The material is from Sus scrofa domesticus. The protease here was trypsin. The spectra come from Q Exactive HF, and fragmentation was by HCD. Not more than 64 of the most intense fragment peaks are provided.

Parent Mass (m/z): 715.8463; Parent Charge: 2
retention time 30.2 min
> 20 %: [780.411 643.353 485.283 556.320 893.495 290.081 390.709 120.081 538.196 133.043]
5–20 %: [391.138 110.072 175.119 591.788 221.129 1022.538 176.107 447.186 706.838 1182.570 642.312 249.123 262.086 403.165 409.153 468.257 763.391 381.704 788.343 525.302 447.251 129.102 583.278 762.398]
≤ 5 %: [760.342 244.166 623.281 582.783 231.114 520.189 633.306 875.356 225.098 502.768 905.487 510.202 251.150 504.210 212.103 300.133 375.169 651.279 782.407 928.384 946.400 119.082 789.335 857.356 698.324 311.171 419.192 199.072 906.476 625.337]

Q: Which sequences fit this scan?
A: FTC[Carbamidomethyl]EIHSAPNVR (very strong)

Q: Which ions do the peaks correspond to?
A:
110.072 H immonium
120.081 F immonium
133.043 C(cam) immonium
175.119 y1+
212.103 int(PN)
221.129 a2+
225.098 int(HS)
231.114 b2-H2O+
249.123 b2+
251.150 int(IH)
262.086 int(TC[Carbamidomethyl])
290.081 int(C[Carbamidomethyl]E)
311.171 int(PNV)
381.704 y7-H2O++
390.709 y7++
403.165 int(C[Carbamidomethyl]EI)
409.153 b3+
447.251 y8++
468.257 y4-NH3+
485.283 y4+
502.768 y9-H2O++
504.210 int(TC[Carbamidomethyl]EI)
510.202 a4+
520.189 b4-H2O+
538.196 b4+
556.320 y5+
582.783 y10-H2O++
583.278 y10-NH3++
591.788 y10++
625.337 y6-H2O+
633.306 y11-H2O++
642.312 y11++
643.353 y6+
651.279 b5+
706.838 precursor-H2O++
760.342 a6+
762.398 y7-H2O+
763.391 y7-NH3+
780.411 y7+
788.343 b6+
857.356 b7-H2O+
893.495 y8+
946.400 b8+
1022.538 y9+
1182.570 y10+